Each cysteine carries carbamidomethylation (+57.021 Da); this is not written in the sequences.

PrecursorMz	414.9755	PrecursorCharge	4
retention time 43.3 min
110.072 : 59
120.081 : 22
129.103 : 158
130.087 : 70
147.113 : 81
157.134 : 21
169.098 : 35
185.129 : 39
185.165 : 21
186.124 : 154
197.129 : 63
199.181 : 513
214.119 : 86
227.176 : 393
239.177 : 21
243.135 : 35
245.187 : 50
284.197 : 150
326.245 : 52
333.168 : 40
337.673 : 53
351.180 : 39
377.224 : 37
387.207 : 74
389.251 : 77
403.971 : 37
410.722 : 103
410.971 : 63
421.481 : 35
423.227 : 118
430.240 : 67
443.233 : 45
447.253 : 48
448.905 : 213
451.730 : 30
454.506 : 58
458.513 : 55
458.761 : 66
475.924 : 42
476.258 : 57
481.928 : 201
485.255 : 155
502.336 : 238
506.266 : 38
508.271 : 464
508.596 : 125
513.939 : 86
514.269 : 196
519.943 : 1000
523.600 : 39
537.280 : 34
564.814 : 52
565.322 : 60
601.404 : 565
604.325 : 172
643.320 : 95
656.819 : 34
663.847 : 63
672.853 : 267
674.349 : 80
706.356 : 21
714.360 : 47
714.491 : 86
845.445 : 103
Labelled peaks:
m/z 110.072: imm(H)
m/z 120.081: imm(F)
m/z 129.103: y1-H2O
m/z 130.087: y1-NH3
m/z 147.113: y1
m/z 186.124: a2
m/z 214.119: b2
m/z 351.180: int NVH
m/z 377.224: y3
m/z 410.722: parent-NH3++++
m/z 410.971: parent-NH3++++ M+1
m/z 423.227: y7++
m/z 448.905: y11+++
m/z 481.928: y12+++
m/z 519.943: y13+++
m/z 537.280: b5
m/z 604.325: y10++
m/z 663.847: y11-H2O++
m/z 672.853: y11++
m/z 706.356: b12++
m/z 845.445: y7
Rank 1: VNVHSFKPEELMVK (prob. 99%)
PTMs: none | Molecular formula: C75H121N19O21S | Bonds covered: 9 of 13 | Precursor neutral mass: 1655.873 Da

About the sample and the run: The specimen is from Homo sapiens. Tandem mass spectra were obtained by HCD.